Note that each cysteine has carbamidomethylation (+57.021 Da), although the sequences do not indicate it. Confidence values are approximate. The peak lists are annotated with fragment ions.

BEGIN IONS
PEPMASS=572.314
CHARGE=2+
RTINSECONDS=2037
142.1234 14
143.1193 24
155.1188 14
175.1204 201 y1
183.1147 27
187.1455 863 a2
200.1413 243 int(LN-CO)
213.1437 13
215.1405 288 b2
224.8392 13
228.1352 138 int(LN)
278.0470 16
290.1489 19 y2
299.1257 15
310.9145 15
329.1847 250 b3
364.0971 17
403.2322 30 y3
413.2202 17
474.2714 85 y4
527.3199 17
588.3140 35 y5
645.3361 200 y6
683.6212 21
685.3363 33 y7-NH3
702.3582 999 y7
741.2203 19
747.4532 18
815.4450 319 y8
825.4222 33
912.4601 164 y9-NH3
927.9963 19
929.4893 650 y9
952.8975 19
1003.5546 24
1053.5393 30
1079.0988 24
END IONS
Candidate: TLNLGGNALDR
Confidence in the match: near certain, 99%
Formula: C47H82N16O17
Calculated mass: 1142.6044 Da
Bonds covered: 9 of 10
Species: Homo sapiens
Measured neutral mass: 1142.613 Da
Residues whose order the peaks leave open: T1-L2

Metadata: Taxon: Homo sapiens. Protein cleavage by trypsin. Precursor fragmentation: HCD.